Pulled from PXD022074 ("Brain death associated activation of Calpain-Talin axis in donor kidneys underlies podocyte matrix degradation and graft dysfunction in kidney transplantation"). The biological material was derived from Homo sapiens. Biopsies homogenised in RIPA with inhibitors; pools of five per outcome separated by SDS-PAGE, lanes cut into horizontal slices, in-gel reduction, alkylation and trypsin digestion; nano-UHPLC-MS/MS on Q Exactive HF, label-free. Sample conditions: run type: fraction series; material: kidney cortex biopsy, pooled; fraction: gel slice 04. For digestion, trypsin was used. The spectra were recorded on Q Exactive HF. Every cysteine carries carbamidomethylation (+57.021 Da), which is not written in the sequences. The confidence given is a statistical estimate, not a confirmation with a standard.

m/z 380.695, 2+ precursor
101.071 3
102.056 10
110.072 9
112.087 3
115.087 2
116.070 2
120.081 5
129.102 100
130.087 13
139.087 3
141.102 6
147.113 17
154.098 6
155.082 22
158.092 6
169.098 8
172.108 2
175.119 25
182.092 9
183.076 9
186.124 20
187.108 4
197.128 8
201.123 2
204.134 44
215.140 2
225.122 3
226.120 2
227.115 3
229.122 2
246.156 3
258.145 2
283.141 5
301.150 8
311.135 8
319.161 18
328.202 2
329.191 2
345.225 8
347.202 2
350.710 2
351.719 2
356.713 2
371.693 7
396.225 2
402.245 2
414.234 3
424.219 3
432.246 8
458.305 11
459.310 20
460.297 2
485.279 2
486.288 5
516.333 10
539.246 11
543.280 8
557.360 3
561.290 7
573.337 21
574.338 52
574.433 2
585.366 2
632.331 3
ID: QAELDGK (99%)
Elemental formula: C31H53N9O13
Calculated mass: 759.3763 Da
Share of listed intensity explained: 53%
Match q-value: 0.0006
Protein: Desmoplakin (DSP, P15924)
Residues: 1085-1091
Taxon: Homo sapiens
Measured neutral mass: 759.375 Da
Stretches of unproven order: none
Annotated peaks: {"101.071": "a1", "102.056": "Imm-E", "129.102": "y1-H2O", "130.087": "y1-NH3", "147.113": "y1", "172.108": "a2", "182.092": "b2-H2O", "183.076": "b2-NH3", "186.124": "y2-H2O", "187.108": "y2-NH3", "204.134": "y2", "301.150": "a3", "311.135": "b3-H2O", "319.161": "y3", "371.693": "precursor-H2O²⁺", "414.234": "y4-H2O", "424.219": "b4-H2O", "432.246": "y4", "539.246": "b5-H2O", "543.280": "y5-H2O", "561.290": "y5", "632.331": "y6"}